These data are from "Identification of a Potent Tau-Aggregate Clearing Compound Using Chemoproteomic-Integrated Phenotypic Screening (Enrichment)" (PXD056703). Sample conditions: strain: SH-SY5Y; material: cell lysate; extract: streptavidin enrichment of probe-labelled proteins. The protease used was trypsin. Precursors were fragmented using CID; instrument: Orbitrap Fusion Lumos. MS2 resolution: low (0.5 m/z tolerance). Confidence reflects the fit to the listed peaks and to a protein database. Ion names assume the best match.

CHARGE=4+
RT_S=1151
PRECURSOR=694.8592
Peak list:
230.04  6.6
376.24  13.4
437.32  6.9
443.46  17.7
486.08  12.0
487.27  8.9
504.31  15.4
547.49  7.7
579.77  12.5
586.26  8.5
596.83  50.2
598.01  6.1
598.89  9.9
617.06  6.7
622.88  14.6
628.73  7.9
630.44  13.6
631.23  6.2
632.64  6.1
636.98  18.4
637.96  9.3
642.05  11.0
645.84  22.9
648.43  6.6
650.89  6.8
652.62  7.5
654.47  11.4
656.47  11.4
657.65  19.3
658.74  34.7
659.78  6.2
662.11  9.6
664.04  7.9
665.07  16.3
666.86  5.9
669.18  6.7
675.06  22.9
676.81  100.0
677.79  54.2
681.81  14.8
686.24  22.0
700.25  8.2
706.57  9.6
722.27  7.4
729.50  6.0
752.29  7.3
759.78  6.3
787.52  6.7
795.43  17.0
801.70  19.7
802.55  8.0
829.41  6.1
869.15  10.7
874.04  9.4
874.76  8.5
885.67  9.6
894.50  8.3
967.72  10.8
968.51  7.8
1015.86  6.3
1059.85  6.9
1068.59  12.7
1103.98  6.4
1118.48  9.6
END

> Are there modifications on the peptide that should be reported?
Yes, the peptide is modified: a TMT 6/10/11-plex tag on K14 and a TMT 6/10/11-plex tag on K20.

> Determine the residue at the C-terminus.
That is lysine (K).

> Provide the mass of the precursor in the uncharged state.
From (m/z − 1.00728) × 4 we get 2775.408 Da.

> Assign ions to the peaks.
{"596.83": "y11^3", "645.84": "b15^3", "665.07": "y7^2", "504.31": "y2", "630.44": "y12^3", "376.24": "y1", "1068.59": "b17^2", "1118.48": "b10", "885.67": "y11-H2O^2", "894.50": "y11^2 or b14-H2O^2", "700.25": "b6", "787.52": "b7"}

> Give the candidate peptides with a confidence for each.
1) RSEVVESTTESQDK[+229.1629]ENSHQK[+229.1629] (confidence 0.99)

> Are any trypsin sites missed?
Missed sites: 2, after R1 and K14.

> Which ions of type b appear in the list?
b6, b7, b10, b15 and b17.

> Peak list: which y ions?
y1, y2, y7, y11 and y12.

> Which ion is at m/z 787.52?
The ion observed at m/z 787.52 is b7. It represents the first 7 residues (RSEVVES), charge 1+.